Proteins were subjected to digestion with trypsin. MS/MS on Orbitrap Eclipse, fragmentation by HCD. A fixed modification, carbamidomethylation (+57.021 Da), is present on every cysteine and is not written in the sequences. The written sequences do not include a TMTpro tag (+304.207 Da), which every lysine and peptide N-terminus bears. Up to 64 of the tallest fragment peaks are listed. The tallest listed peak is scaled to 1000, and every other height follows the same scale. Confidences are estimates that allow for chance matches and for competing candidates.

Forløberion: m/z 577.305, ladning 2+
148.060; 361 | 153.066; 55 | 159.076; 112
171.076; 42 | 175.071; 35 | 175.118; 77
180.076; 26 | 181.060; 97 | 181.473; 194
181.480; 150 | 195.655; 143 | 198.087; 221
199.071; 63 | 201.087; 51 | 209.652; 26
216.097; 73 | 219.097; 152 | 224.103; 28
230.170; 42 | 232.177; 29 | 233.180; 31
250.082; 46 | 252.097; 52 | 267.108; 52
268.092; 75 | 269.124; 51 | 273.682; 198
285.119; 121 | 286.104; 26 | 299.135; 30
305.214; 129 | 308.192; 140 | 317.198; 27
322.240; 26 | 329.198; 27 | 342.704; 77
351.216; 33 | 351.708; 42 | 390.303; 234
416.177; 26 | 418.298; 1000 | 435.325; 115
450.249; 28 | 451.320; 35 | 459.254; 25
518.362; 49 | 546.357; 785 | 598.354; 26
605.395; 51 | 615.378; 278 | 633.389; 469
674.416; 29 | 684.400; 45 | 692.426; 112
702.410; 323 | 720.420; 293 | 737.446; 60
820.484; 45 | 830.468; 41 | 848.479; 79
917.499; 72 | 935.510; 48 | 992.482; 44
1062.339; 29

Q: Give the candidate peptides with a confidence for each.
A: IQSSQSAE
Confidence: firm, 99%
Lower-ranked matches: none

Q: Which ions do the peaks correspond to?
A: 418.298 b1, 546.357 b2, 633.389 b3, 148.060 y1, 702.410 b4-18, 720.420 b4, 615.378 b3-18, 390.303 a1, 198.087 int. QS-18, 219.097 y2, 305.214 whole tag, 692.426 a4, 159.076 int. SA, 848.479 b5, 216.097 int. QS, 917.499 b6-18, 605.395 a3, 201.087 y2-18, 518.362 a2, 935.510 b6, 820.484 a5, 830.468 b5-18, 175.071 int. SS, 416.177 y4-18

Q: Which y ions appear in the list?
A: y1 and y2.

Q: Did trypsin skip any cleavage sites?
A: Missed cleavages: none.

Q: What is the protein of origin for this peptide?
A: Ribosomal RNA processing protein 1 homolog A (Rrp1, P56183, Mus musculus), residues 487 to 494.